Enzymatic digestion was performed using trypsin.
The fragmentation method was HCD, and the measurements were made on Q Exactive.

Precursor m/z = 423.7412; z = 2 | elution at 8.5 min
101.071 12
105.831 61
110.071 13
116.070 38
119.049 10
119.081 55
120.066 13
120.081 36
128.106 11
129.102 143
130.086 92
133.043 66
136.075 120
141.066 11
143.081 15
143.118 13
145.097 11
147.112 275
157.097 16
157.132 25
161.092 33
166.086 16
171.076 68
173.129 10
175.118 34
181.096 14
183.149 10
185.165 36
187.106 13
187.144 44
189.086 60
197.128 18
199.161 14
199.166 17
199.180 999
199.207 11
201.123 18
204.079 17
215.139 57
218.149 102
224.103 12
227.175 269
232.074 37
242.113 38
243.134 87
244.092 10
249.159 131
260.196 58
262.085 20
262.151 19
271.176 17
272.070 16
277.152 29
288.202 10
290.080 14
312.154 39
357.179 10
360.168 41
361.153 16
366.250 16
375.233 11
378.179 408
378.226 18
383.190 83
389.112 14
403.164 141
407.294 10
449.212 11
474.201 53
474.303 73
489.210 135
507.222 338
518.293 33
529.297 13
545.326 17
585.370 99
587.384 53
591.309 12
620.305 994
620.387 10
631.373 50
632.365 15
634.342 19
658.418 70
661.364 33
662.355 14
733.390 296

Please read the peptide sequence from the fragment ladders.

Since the precursor at m/z 423.7412 has charge 2+, its neutral mass is 845.468 Da.

y ladder as read from the C-terminus, with water plus a proton (19.018) as the base:
y1 147.112: +128.094 = K
y2 218.149: +71.037 = A
y3 378.179: +160.030 = C(+57.02)
y4 507.222: +129.043 = E
y5 620.305: +113.083 = L/I
y6 733.390: +113.085 = L/I
MH+ exceeds the last y ion by 113.09, corresponding to L/I

Match: LLIEC[Carbamidomethyl]AK, calculated mass 845.468 Da. Caveat: nothing in these steps tells L from I.

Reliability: very strong
Peak labels:
129.102 → y1-H2O
130.086 → y1-NH3
133.043 → C(cam) immonium
147.112 → y1
199.180 → a2
201.123 → y2-NH3
204.079 → int C[Carbamidomethyl]A-CO
215.139 → int IE-CO
218.149 → y2
227.175 → b2
232.074 → int C[Carbamidomethyl]A
243.134 → int IE
262.085 → int EC[Carbamidomethyl]-CO
272.070 → int EC[Carbamidomethyl]-H2O
290.080 → int EC[Carbamidomethyl]
360.168 → y3-H2O
361.153 → y3-NH3
378.179 → y3
403.164 → int IEC[Carbamidomethyl]
474.201 → int IEC[Carbamidomethyl]A
489.210 → y4-H2O
507.222 → y4
620.305 → y5
733.390 → y6